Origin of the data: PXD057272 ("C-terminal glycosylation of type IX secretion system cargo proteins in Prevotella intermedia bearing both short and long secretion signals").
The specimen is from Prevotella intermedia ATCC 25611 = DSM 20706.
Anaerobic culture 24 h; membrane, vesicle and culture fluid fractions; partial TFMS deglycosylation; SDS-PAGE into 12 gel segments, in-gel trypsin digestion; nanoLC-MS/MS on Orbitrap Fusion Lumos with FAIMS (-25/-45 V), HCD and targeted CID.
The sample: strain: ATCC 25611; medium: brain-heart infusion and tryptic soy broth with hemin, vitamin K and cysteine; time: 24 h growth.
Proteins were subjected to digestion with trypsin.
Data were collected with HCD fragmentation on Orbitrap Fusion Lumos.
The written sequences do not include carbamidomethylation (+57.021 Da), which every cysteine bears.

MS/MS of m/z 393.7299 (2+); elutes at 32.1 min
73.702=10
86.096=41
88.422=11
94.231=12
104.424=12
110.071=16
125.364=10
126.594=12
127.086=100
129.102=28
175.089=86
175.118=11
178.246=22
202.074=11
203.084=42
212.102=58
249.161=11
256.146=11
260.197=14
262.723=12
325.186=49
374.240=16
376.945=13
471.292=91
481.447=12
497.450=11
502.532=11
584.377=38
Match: AMLPNIK
Estimated confidence: secure
Calculated monoisotopic mass: 785.4469 Da
Precursor mass error: -2.2 ppm
Intensity explained: 60%
Cleavages seen: 4 of 6
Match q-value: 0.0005
Neutral mass: 785.445 Da
Peak annotations:
73.702=10 unknown
86.096=41 imm. L/I
88.422=11 unknown
94.231=12 unknown
104.424=12 unknown
110.071=16 unknown
125.364=10 unknown
126.594=12 unknown
127.086=100 unknown
129.102=28 y1-H2O
175.089=86 a2
175.118=11 unknown
178.246=22 unknown
202.074=11 unknown
203.084=42 b2
212.102=58 int(PN)
249.161=11 unknown
256.146=11 unknown
260.197=14 y2
262.723=12 unknown
325.186=49 int(LPN)
374.240=16 y3
376.945=13 unknown
471.292=91 y4
481.447=12 unknown
497.450=11 unknown
502.532=11 unknown
584.377=38 y5